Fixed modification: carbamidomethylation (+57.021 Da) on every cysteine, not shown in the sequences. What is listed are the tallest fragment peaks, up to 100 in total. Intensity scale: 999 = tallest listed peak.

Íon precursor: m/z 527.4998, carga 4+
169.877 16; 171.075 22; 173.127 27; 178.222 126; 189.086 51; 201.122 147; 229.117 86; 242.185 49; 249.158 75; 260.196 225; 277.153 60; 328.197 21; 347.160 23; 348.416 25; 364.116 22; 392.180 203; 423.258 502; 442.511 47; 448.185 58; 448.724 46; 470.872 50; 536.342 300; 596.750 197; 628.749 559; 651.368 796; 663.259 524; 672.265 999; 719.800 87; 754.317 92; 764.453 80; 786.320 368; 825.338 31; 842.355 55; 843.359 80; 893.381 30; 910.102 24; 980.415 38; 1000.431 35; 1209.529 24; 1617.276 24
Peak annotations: 260.196 = y(2), 423.258 = y(3), 536.342 = y(4), 651.368 = y(5), 764.453 = y(6), 364.116 = b(3), 842.355 = b(7), 628.749 = b(11)++, 672.265 = b(12)++, 786.320 = b(14)++, 242.185 = y(2)-H2O, 663.259 = b(12)-H2O++, 719.800 = b(13)-H2O++, 189.086 = a(2), 173.127 = SL-CO internal, 201.122 = SL internal, 229.117 = LD internal, 249.158 = IY-CO internal, 277.153 = IY internal, 392.180 = DIY internal
Ranking: {"SEM[+15.9949]HANRPDSDSLDIYLK": "90%"}
PTMs: oxidation on M3
Theoretical neutral mass: 2105.9688 Da
Error: +0.6 ppm
Bonds covered: 8 of 17
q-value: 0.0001
Protein: Geranylgeranyl reductase (MSMEI_0998, I7G7T9)
Position in protein: 182-199
Protein's organism: Mycolicibacterium smegmatis

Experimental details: Sample: Mycolicibacterium smegmatis. Recorded for this sample: material: cells; genotype: ApeB-FLAG; treatment: anhydrotetracycline induction; dose: 10 ng/mL anhydrotetracycline; time: stationary phase (24 h); medium: Middlebrook 7H9 with 0.2% glycerol and 0.05% Tween 80; extract: anti-FLAG immunoprecipitation eluate. The peptides result from digestion with trypsin. These are HCD spectra acquired on Orbitrap Fusion Lumos.